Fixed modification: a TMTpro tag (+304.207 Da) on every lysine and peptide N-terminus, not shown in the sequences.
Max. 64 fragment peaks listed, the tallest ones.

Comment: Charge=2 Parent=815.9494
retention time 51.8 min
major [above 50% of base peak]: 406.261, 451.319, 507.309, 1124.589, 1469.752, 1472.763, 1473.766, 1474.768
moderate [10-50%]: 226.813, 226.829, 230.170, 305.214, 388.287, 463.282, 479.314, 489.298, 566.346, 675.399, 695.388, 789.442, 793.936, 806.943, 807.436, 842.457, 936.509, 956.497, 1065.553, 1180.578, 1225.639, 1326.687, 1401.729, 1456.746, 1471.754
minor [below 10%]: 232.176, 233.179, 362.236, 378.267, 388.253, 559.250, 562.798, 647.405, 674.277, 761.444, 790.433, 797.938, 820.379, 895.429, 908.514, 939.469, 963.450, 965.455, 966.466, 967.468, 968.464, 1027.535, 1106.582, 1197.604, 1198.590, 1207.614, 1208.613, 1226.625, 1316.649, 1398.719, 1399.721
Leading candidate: TTPANFEDK
Probability correct: 0.99
Elemental formula: C60[13C]14H117N13[15N]4O23; Intensity explained: 58%; Backbone bonds with an ion: 8 of 8; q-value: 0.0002; Source protein: Uncharacterized protein (Bd2456, Q6MKE2); Residues: 149-157; Species: Bdellovibrio bacteriovorus; Observed mass: 1629.884 Da
Matched peaks: y1 (451.319) | y2 (566.346) | y3 (695.388) | y4 (842.457) | y5 (956.497) | y6 (1027.535) | y7 (1124.589) | y7++ (562.798) | y8 (1225.639) | b1 (406.261) | b2 (507.309) | b4 (675.399) | b5 (789.442) | b6 (936.509) | b7 (1065.553) | b8 (1180.578) | y5-NH3 (939.469) | y7-H2O (1106.582) | y8-NH3 (1208.613) | b2-H2O (489.298) | a1 (378.267) | a2 (479.314) | a4 (647.405) | a5 (761.444) | a6 (908.514) | precursor-H2O++ (806.943) | precursor-NH3++ (807.436) | int(PANFE) (559.250) | int(PANFED) (674.277) | tag ion (305.214)

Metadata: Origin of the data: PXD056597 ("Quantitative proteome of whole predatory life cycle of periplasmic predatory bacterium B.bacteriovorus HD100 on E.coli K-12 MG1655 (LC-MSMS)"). Source organism: Bdellovibrio bacteriovorus HD100. Experimental condition: strain: HD100 and K-12 MG1655; material: cell pellet; genotype: wild type; medium: Ca/HEPES buffer. Proteins were proteolysed with trypsin. Spectra from Orbitrap Fusion Lumos.